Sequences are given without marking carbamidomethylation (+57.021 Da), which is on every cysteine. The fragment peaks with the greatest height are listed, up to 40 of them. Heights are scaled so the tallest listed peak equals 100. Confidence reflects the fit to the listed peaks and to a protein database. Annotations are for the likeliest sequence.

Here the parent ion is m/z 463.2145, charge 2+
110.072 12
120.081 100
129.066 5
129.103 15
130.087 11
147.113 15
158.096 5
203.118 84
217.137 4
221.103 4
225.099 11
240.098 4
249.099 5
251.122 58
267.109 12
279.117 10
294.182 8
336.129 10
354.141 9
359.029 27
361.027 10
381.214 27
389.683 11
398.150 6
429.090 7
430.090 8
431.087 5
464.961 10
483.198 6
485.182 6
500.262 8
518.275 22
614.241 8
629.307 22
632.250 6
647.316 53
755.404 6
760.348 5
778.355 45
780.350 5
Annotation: y1 +K (147.113) | y2 +F (294.182) | y3 +S (381.214) | y4 +H (518.275) | y5 +E (647.316) | y6 +M (778.355) | y6^2 (389.683) | b2 +FM (279.117) | b5 +EHS (632.250) | y1-18 (129.103) | y1-17 (130.087) | y4-18 (500.262) | y5-18 (629.307) | y6-18 (760.348) | b5-18 (614.241) | a2 (251.122) | internal HS (225.099) | internal EH-18 (249.099) | internal EH (267.109) | internal EHS-18 (336.129) | internal EHS (354.141) | internal MEH (398.150) | internal MEHS (485.182) | imm. H (110.072) | imm. F (120.081)
Peptide matches:
- FMEHSFK [very high]
Modified residues: none; Formula: C43H60N10O11S; Precursor mass error: -2.1 ppm

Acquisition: The biological material was derived from Homo sapiens. Fragmentation mode: HCD.